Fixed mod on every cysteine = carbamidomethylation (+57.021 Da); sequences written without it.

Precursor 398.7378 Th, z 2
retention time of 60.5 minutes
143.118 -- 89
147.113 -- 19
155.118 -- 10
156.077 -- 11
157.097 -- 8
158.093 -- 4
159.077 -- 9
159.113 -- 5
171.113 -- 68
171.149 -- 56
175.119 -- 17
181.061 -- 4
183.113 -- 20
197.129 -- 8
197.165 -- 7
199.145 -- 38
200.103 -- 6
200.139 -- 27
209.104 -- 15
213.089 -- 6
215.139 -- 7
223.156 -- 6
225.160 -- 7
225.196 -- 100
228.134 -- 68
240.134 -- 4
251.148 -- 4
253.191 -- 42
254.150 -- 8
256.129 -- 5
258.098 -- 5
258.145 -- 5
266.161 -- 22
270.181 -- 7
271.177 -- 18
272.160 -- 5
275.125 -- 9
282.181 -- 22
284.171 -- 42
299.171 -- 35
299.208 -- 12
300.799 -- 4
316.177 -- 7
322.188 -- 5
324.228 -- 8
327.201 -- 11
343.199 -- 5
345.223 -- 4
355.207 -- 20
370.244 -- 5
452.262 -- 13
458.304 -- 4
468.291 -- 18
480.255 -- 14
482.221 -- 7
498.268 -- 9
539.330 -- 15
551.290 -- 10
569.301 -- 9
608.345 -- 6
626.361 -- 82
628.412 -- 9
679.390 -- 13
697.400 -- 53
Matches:
1. VASALAHK (0.99)
PTMs: none
Calculated monoisotopic mass: 795.4603 Da
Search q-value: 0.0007
Peptide ends: one end was not made by the enzyme
Residues the ladder does not order: none
Peak labels:
a2	143.118
y1	147.113
b2	171.113
b3-18	240.134
int(SAL-18)	254.150
b3	258.145
y2-18	266.161
int(SAL)	272.160
y2	284.171
int(LAH)	322.188
int(ASAL)	343.199
y3	355.207
y4	468.291
y5	539.330
y6-18	608.345
y6	626.361
y7-18	679.390
y7	697.400

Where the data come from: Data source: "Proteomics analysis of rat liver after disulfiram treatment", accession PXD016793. Sample organism: Rattus norvegicus. Enzymatic digestion was performed using trypsin. Fragmentation by HCD; spectra measured on Q Exactive.